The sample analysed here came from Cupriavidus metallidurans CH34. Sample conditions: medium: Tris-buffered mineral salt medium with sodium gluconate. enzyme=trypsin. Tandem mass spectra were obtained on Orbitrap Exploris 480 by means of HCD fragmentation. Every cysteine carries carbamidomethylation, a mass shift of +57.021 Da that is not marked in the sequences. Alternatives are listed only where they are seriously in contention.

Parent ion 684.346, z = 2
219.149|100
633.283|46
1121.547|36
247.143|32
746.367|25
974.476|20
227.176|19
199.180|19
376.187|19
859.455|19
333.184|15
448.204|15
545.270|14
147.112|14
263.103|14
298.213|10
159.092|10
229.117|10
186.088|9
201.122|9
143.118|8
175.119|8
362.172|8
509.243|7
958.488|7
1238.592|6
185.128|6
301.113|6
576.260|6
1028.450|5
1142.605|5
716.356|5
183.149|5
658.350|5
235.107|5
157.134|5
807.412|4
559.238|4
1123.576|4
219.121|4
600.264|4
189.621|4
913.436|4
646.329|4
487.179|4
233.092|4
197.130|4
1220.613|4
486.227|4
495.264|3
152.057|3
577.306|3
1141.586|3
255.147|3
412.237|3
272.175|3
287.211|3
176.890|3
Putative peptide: FVFDLLGQDADK
Est. probability: 99%
Next best: none in contention
Calculated mass: 1366.6769 Da
Explained intensity: 70%
Species: Cupriavidus metallidurans
Precursor neutral mass: 1366.677 Da
Order not shown by the fragments: D9-D11
Labelled peaks: 147.112: y1, 186.088: internal GQ, 199.180: internal LL-CO, 201.122: internal DL-CO, 219.149: a2, 227.176: internal LL, 229.117: internal DL, 235.107: internal FD-CO, 247.143: b2, 263.103: internal FD, 301.113: internal GQD, 362.172: internal VFD, 376.187: internal FDL, 448.204: y4, 509.243: b4, 559.238: y5-NH3, 576.260: y5, 633.283: y6, 746.367: y7, 859.455: y8, 974.476: y9, 1121.547: y10, 1220.613: y11